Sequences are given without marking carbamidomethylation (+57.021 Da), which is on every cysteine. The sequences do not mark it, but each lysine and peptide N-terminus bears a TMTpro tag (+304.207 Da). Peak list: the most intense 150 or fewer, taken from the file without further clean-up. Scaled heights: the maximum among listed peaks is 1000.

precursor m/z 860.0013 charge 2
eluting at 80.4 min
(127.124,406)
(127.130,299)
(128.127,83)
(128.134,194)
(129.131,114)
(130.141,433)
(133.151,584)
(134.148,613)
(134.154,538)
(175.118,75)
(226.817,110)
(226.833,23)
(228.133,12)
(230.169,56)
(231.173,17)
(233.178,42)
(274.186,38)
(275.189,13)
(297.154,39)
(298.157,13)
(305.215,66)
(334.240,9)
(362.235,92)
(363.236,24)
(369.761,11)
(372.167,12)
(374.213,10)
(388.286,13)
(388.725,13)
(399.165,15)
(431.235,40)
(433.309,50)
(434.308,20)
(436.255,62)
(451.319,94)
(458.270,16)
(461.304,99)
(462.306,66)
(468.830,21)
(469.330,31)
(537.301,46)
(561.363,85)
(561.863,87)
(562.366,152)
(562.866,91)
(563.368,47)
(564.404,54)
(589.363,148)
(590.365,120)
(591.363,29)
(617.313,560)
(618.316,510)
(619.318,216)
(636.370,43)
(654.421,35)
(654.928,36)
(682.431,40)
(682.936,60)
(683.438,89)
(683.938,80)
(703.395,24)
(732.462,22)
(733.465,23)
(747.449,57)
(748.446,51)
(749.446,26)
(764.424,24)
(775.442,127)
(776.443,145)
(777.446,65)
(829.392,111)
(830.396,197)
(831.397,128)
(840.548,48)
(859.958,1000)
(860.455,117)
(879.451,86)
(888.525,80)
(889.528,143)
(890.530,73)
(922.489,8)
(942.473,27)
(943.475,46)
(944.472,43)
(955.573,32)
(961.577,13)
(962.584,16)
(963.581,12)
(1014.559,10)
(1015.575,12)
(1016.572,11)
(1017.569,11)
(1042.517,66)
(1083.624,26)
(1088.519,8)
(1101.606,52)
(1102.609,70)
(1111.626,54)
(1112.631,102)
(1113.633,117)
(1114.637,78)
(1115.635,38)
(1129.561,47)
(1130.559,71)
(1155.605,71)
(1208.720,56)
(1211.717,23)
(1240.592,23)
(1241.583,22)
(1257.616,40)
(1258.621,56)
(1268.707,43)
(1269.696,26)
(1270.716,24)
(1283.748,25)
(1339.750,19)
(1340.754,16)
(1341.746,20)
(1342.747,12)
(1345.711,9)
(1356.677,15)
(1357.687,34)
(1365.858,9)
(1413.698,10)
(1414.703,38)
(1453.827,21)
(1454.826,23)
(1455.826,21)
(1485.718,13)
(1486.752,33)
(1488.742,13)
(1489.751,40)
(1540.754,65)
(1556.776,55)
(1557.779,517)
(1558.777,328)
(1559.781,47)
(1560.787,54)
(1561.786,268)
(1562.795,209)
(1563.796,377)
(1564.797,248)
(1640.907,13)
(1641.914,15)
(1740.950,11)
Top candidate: MTVQDYLLK 90%
Modifications: only the fixed ones | Monoisotopic mass: 1717.9934 Da | Mass error: -3.1 ppm | Bonds covered: 8 of 8 | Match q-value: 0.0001 | Order taken from the database: none
Matched peaks: 127.124 tag reporter, 127.130 tag reporter, 128.127 tag reporter, 128.134 tag reporter, 129.131 tag reporter, 130.141 tag reporter, 133.151 tag reporter, 134.148 tag reporter, 134.154 tag reporter, 305.215 tag ion, 433.309 y1-H2O, 434.308 y1-H2O+i, 436.255 b1, 451.319 y1, 537.301 b2, 564.404 y2, 636.370 b3, 764.424 b4, 840.548 y4, 879.451 b5, 955.573 y5, 1042.517 b6, 1083.624 y6, 1155.605 b7, 1283.748 y8
Looks chimeric with: GVQWIPDWGQAR, 2+, precursor 858.96. Ions: 175.118 y1, 374.213 y3, 431.235 y4, 461.304 b2, 589.363 b3, 617.313 y5, 775.442 b4, 829.392 y7, 888.525 b5, 942.473 y8

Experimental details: Peptides were generated by digestion with trypsin. The peptides were measured on Orbitrap Fusion Lumos.